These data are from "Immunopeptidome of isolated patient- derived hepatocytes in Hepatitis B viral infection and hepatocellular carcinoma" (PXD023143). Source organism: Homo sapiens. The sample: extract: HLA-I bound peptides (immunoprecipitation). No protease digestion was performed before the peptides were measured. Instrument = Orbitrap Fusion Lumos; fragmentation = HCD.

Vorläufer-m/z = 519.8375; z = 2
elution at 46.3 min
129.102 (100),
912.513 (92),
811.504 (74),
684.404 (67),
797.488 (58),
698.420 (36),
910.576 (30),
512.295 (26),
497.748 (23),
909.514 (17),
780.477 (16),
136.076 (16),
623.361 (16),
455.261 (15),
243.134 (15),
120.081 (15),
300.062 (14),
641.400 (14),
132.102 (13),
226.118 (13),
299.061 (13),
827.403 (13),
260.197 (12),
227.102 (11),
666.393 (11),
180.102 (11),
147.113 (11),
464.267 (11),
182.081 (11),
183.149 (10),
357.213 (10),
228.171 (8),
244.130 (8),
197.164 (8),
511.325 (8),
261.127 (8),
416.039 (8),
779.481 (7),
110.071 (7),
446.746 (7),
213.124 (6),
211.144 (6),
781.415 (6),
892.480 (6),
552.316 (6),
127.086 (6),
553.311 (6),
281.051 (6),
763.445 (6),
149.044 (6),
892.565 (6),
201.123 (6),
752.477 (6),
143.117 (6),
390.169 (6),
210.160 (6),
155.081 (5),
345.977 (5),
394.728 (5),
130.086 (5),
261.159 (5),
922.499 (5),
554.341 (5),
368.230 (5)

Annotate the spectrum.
[(129.10, "y1-H2O"), (130.09, "y1-NH3"), (147.11, "y1"), (210.16, "b2-H2O"), (211.14, "b2-NH3"), (228.17, "b2"), (260.20, "y2"), (511.33, "p-NH3^2+"), (641.40, "y6"), (666.39, "b7"), (698.42, "y7"), (779.48, "b8"), (811.50, "y8"), (892.57, "b9"), (910.58, "y9")]

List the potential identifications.
KVLGPNGLLK (near certain, 99%)

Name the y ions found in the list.
y1, y2, y6, y7, y8 and y9.